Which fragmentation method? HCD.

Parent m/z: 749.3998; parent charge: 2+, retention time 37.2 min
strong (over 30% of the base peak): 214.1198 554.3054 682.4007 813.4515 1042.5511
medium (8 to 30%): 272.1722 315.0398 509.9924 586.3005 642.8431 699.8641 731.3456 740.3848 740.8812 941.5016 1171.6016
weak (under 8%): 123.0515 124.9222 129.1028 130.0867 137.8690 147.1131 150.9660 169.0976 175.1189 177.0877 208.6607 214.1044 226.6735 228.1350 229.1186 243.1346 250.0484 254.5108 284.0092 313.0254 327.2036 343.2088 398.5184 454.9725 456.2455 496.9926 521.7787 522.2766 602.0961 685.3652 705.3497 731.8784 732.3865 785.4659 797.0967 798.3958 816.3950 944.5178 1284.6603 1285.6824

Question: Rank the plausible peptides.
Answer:
1) VNLETQMKPNAPR: almost certain

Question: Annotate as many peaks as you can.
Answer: y1 (175.1189), y2 (272.1722), y3 (343.2088), y5 (554.3054), y6 (682.4007), y7 (813.4515), y8 (941.5016), y9 (1042.5511), y9^2 (521.7787), y10 (1171.6016), y10^2 (586.3005), y11^2 (642.8431), y12^2 (699.8641), b2 (214.1198), b3 (327.2036), b4 (456.2455), b7 (816.3950), p-H2O^2 (740.3848), p-NH3^2 (740.8812), int(AP) (169.0976), int(NL) (228.1350), int(LE) (243.1346), y9^2 iso1 (522.2766)

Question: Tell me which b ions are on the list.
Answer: b2, b3, b4 and b7.

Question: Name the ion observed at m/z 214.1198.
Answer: m/z: 214.1198 | Ion: b2 | Description: the first 2 residues (VN), charge 1+

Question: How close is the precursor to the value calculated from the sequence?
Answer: We calculate m/z 749.3957, so the error is +5.4 ppm.